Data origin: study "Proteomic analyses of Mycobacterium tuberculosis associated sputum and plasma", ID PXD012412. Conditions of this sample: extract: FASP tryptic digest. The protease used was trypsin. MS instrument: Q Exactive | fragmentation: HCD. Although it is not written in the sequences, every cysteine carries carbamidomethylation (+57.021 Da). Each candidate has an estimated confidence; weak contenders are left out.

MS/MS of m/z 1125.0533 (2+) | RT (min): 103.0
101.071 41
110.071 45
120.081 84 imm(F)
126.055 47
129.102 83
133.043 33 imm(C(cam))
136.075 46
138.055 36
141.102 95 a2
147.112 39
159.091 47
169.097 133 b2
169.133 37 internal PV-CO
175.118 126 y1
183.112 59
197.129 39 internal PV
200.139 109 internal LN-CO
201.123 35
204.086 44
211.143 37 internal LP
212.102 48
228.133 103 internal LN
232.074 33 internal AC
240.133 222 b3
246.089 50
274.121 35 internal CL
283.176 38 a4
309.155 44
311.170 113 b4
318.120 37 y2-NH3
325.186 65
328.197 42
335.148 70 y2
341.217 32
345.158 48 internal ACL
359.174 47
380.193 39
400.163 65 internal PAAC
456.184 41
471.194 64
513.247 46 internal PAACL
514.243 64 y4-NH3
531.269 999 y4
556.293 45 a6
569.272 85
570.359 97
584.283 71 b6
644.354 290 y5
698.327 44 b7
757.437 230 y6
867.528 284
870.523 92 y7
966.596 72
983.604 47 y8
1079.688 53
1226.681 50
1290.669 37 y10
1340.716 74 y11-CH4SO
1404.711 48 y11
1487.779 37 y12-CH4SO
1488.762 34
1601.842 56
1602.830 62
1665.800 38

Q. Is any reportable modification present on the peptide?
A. Yes. To be listed: oxidation on M11.

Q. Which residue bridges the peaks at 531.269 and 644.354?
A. The residue matching the gap of 113.085 is leucine or isoleucine (L/I), residue mass 113.084.

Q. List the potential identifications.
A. APAACLNFNCM(ox)LILLPVCR
Certainty: very strong, 99%
Other candidates: none close